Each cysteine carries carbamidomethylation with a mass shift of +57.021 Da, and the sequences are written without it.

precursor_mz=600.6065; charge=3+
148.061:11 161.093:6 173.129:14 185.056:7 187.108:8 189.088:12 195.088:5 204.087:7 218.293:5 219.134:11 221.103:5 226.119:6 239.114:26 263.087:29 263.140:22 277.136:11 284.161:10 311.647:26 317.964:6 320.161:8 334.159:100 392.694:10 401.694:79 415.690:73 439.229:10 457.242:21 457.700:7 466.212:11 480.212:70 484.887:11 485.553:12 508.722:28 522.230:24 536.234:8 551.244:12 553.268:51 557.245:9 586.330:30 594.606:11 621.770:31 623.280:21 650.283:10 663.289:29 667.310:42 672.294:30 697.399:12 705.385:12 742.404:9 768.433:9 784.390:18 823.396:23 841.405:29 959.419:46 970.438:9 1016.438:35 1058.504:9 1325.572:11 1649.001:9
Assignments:
internal TS-CO	161.093
internal TS	189.088
y2	219.134
internal TH-H2O	221.103
internal TH	239.114
b4(2+)	277.136
b5(2+)	334.159
y7(2+)	392.694
b6(2+)	415.690
y4-H2O	439.229
y4	457.242
b7(2+)	480.212
b8(2+)	508.722
b4	553.268
b9(2+)	557.245
prec-H2O(3+)	594.606
b10(2+)	621.770
b5-NH3	650.283
b11-H2O(2+)	663.289
b5	667.310
b11(2+)	672.294
y7	784.390
y8-H2O	823.396
y8	841.405
b7	959.419
y9	970.438
b8	1016.438
b11-H2O	1325.572
Match: VCRHNYEGPETHTSL
Confidence in the match: fairly high
Mass error: -4.4 ppm

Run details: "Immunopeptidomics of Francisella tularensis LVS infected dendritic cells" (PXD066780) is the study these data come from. Was there a digestion step? No, the peptides were measured without protease treatment. For these measurements the instrument was Q Exactive.